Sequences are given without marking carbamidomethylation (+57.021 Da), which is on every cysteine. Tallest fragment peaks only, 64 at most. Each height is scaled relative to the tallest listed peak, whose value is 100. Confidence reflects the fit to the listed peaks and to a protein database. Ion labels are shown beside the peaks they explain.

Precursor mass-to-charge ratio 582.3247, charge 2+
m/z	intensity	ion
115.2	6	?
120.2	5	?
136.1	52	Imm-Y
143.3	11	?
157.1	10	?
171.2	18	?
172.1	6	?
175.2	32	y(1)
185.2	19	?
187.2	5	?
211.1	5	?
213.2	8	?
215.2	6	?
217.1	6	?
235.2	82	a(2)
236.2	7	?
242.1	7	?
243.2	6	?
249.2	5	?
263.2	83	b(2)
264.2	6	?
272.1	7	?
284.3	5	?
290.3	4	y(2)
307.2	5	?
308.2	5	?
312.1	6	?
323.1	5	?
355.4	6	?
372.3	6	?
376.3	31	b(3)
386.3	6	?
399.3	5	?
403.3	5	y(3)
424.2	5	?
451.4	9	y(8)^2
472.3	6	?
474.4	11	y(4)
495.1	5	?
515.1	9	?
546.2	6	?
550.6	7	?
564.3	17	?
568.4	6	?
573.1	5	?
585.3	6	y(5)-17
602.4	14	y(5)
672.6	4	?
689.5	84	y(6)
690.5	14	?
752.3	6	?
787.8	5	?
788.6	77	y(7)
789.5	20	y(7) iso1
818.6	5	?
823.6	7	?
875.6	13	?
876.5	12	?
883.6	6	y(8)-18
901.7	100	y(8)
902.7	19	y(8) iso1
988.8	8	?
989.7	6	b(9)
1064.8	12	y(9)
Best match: VYLVSQAIDR, probability 99%
PTMs: none | Molecular formula: C52H86N14O16 | Theoretical neutral mass: 1162.6346 Da | Precursor mass error: +0.2 ppm | Share of listed intensity explained: 66% | Bond coverage: 9 of 9 | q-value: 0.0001

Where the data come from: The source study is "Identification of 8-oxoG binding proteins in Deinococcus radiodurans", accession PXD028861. Sample species: Deinococcus radiodurans R1 = ATCC 13939 = DSM 20539. Peptides were generated by digestion with trypsin. Peptide fragmentation: HCD. MS2 resolution: low (0.5 m/z tolerance).